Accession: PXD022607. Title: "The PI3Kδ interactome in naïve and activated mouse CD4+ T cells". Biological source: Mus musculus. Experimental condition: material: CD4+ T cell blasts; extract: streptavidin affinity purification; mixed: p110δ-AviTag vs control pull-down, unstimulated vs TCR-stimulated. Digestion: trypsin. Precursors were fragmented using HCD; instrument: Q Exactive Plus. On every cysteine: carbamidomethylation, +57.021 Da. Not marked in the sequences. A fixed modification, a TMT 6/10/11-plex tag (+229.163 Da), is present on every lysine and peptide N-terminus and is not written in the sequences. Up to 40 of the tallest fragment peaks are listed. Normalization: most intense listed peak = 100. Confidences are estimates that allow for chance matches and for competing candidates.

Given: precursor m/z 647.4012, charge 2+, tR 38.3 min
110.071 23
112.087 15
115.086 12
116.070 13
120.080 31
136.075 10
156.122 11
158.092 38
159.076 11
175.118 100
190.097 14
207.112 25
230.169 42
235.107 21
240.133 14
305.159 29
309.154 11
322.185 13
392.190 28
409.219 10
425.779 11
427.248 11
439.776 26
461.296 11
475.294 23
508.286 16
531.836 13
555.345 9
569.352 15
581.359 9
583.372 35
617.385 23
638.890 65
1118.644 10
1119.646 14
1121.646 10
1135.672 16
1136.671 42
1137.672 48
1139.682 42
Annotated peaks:
- 175.12: y1 +R
- 475.29: b4++
- 531.84: b5++ +L
- 158.09: y1-NH3
- 638.89: precursor-NH3++
- 112.09: immonium R-NH3
- 136.08: immonium Y
- 230.17: whole tag
Rank 1: KYQALGR
Probability: 95%
Alternative assignments: none
Formula: C53[13C]8H102N14[15N]2O14 | Monoisotopic mass: 1292.7971 Da | Mass error: -7.1 ppm | Intensity explained: 33% | Bond coverage: 3 of 6 | Order not fixed by the main ion series: K1-A4